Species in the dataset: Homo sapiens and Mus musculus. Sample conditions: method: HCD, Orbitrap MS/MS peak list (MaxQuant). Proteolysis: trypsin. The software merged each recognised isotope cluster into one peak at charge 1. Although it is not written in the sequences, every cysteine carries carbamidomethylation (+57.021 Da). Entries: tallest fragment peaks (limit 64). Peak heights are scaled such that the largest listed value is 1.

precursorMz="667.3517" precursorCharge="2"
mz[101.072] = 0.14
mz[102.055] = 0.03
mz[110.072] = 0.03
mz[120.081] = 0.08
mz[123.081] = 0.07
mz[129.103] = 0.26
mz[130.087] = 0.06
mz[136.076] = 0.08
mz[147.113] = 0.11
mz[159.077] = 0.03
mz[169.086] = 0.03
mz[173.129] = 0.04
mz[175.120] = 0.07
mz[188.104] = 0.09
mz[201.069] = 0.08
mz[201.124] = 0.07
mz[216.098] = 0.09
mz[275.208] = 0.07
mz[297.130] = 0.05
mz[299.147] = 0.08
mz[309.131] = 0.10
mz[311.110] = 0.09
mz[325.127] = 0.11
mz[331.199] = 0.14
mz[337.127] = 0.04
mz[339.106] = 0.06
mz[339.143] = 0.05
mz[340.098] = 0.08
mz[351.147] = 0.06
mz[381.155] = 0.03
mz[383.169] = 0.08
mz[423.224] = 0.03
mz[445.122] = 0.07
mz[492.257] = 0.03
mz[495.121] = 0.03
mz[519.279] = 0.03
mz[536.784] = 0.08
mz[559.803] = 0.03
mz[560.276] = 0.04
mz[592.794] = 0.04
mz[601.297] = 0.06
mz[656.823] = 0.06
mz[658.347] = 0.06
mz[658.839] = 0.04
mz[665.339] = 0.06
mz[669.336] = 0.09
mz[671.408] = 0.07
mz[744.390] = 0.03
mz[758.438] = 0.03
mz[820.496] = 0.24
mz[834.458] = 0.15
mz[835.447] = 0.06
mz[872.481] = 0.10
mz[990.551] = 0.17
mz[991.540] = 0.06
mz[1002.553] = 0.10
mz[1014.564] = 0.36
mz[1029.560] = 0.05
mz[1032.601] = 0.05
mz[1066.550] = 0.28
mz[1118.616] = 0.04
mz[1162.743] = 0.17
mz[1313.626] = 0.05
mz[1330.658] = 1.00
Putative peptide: NTQGVTTISTPSK (99%)
Modifications: none | Formula: C55H96N16O22 | Mass error: +0.3 ppm | Explained intensity: 25% | Backbone bonds with an ion: 7 of 12 | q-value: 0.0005 | Species: Mus musculus | Measured neutral mass: 1332.689 Da | Order taken from the database: N1-T2, G4-V5, T7-I8, S9-T10, P11-S12
Labelled peaks: y1-H2O 129.103; y10 990.551; y8 834.458; y3 331.199; imm(Q) 101.072; y1 147.113; a2 188.104; b2 216.098; b4-H2O 383.169; precursor-H2O²⁺ 658.347; b6 601.297; y1-NH3 130.087; y11 1118.616; precursor-NH3²⁺ 658.839; y11²⁺ 559.803; y5 519.279